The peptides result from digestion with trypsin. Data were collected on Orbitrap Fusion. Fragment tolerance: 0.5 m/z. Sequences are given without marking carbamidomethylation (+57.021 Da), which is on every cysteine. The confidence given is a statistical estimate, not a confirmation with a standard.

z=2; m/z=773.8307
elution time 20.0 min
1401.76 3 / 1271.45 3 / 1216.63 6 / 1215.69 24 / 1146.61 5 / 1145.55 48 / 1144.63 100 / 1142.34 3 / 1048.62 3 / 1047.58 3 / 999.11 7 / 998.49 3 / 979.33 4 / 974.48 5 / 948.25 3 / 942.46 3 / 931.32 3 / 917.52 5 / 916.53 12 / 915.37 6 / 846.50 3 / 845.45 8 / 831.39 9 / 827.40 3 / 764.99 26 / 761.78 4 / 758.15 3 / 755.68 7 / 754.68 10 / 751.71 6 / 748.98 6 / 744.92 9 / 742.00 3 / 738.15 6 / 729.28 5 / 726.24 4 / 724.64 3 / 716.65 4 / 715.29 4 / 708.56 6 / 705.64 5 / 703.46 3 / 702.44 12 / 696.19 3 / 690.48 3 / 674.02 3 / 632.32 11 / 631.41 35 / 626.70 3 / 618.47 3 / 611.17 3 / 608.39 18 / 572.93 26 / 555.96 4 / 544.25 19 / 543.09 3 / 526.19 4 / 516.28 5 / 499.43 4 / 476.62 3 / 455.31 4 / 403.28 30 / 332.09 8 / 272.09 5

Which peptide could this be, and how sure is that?
MAEAPSEEAPEEEK, very high

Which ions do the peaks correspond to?
332.09 b3; 403.28 b4; 572.93 y10^2+; 608.39 y11^2+; 631.41 y5; 632.32 y5 M+1; 702.44 y6; 703.46 y6 M+1; 708.56 y13^2+; 764.99 parent-18^2+; 827.40 b8-18; 831.39 y7; 845.45 b8; 846.50 b8 M+1; 916.53 b9; 917.52 b9 M+1; 942.46 y8-18; 1047.58 y9; 1144.63 y10; 1145.55 y10 M+1; 1215.69 y11; 1216.63 y11 M+1

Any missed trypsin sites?
Missed sites: 0.